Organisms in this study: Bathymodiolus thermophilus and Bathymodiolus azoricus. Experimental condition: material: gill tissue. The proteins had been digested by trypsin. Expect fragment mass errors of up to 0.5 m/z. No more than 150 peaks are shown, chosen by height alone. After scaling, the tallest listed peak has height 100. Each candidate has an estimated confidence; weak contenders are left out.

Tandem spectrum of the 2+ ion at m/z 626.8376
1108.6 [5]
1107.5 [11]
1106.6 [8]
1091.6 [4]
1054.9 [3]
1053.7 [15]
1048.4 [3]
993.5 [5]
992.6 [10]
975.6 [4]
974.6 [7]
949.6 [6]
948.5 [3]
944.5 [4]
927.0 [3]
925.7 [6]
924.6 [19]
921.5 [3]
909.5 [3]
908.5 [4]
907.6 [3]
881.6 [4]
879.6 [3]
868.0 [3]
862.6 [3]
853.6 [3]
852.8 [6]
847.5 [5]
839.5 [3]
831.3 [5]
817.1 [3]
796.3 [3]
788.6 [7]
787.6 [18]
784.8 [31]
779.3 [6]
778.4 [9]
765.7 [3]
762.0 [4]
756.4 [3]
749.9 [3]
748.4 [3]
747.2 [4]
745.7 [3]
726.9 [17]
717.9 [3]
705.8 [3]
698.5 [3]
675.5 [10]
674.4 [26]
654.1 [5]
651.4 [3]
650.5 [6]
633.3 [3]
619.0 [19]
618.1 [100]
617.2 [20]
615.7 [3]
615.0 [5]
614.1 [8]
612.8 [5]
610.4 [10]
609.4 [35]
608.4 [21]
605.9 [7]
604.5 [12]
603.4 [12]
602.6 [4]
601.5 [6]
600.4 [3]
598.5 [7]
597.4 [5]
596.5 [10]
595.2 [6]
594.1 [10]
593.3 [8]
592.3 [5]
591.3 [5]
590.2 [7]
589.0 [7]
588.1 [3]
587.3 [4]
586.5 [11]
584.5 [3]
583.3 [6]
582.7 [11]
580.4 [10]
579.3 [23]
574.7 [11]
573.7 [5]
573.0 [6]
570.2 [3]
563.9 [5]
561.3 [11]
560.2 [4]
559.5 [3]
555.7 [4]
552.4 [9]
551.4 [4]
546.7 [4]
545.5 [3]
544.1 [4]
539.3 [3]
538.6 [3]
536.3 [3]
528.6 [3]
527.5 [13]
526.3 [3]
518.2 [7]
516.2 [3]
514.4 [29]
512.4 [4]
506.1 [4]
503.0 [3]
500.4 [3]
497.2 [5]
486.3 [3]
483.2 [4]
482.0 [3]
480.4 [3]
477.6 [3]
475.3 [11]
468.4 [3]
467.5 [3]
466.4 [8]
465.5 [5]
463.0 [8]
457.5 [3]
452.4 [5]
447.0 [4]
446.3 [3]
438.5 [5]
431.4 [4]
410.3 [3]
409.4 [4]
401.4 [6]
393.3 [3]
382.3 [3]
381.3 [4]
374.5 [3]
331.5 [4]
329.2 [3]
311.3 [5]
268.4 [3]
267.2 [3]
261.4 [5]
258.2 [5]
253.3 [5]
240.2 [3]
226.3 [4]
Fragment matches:
y4+	475.3
y5+	603.4
y6+	674.4
y7+	787.6
y8+	924.6
y8++	463.0
y9+	1053.7
y9++	527.5
b3+	329.2
b5+	579.3
b6+	650.5
b7+	778.4
b8+	879.6
b9+	992.6
b10+	1106.6
b3-H2O+	311.3
b5-H2O+	561.3
b9-H2O+	974.6
prec-H2O++	618.1
b5+ iso1	580.4
b6+ iso1	651.4
y6+ iso1	675.5
b7+ iso1	779.3
y7+ iso1	788.6
y8+ iso1	925.7
b9+ iso1	993.5
y9+ iso1	1054.9
Sequence: AQEHLAQTLNK (firm, 99%)
Elemental formula: C53H89N17O18
Theoretical neutral mass: 1251.6571 Da
Precursor error: +2.8 ppm
Residues the ladder does not order: A1-Q2